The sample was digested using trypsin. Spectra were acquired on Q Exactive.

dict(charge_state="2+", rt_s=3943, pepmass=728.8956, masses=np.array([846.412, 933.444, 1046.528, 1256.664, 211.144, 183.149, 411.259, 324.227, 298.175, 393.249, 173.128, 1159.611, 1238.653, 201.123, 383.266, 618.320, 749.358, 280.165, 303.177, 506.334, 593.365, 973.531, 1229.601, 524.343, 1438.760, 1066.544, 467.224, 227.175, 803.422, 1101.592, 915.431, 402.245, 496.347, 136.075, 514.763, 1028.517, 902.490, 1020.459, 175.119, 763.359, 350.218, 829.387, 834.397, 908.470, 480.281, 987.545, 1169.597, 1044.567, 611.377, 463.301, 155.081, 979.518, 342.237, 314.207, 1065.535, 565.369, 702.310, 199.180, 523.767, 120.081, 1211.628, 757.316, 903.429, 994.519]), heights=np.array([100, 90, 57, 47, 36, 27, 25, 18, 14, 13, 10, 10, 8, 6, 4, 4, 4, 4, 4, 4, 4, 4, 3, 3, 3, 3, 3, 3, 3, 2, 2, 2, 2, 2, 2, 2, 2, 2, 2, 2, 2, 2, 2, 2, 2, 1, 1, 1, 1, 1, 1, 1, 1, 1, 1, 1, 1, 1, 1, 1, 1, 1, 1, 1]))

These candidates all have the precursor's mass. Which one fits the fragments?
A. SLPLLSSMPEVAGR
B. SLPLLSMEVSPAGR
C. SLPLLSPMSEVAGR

Option C, SLPLLSPMSEVAGR.

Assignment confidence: 0.99
Annotation: a2 at 173.128; y1 at 175.119; internal LP-CO at 183.149; internal LL-CO at 199.180; b2 at 201.123; internal LP at 211.144; internal LL at 227.175; b3-H2O at 280.165; b3 at 298.175; y3 at 303.177; internal LLS at 314.207; internal LPL at 324.227; a4 at 383.266; b4-H2O at 393.249; y4 at 402.245; b4 at 411.259; y9(2+) at 467.224; a5 at 496.347; b5-H2O at 506.334; y10-H2O(2+) at 514.763; y10(2+) at 523.767; b5 at 524.343; b6-H2O at 593.365; b6 at 611.377; y6 at 618.320; y7 at 749.358; y8-NH3 at 829.387; y8 at 846.412; y9-H2O at 915.431; y9 at 933.444; y10-H2O at 1028.517; y10 at 1046.528; y11 at 1159.611; y12-H2O at 1238.653; y12 at 1256.664